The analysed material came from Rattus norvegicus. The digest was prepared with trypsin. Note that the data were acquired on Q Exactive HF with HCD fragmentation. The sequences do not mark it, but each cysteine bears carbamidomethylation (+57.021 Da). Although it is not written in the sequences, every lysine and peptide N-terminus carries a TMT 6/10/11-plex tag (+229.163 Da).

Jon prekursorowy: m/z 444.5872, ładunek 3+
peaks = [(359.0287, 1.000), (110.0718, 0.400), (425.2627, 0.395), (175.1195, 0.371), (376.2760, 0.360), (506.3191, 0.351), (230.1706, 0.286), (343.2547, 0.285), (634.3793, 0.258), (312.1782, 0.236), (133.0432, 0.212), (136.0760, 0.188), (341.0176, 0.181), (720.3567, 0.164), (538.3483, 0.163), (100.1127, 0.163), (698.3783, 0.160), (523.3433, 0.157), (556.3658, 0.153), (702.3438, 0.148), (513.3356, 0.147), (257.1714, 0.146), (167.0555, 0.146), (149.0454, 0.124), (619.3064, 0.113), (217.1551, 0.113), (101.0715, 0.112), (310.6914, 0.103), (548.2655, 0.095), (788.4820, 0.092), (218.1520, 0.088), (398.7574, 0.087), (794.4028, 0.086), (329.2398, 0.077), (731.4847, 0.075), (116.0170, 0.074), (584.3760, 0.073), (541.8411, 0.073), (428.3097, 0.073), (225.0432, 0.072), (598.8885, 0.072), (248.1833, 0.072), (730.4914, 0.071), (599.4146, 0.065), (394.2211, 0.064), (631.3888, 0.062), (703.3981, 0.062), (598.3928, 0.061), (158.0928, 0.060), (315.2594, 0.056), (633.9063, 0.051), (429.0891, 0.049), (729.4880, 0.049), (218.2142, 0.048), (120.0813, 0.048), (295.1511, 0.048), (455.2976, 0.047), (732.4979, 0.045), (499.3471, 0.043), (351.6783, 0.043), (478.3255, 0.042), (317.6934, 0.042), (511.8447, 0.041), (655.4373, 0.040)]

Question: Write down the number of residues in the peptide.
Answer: 8 residues in total.

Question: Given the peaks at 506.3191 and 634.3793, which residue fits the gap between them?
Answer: The gap equals 128.0602 and corresponds to glutamine (Q), which has a residue mass of 128.0586.

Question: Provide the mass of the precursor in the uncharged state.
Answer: First m/z − 1.00728, then × 3: 1330.740 Da.

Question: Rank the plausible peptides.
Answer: LYQCLLHR (secure, 99%)

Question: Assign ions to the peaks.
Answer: 101.0715 Imm-Q; 110.0718 Imm-H; 133.0432 Imm-C(cam); 136.0760 Imm-Y; 158.0928 y1-NH3; 175.1195 y1; 230.1706 whole tag; 295.1511 y2-NH3; 312.1782 y2; 315.2594 a1; 343.2547 b1; 425.2627 y3; 478.3255 a2; 506.3191 b2; 538.3483 y4; 634.3793 b3; 698.3783 y5; 794.4028 b4

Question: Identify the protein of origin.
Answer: X-ray repair cross complementing 5 (Xrcc5, A0ABK0LB79), residues 634 to 641; it is shared, with other genes numbering 1.

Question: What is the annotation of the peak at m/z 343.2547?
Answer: m/z 343.2547 is labelled b1, which refers to the first residue (L), charge 1+.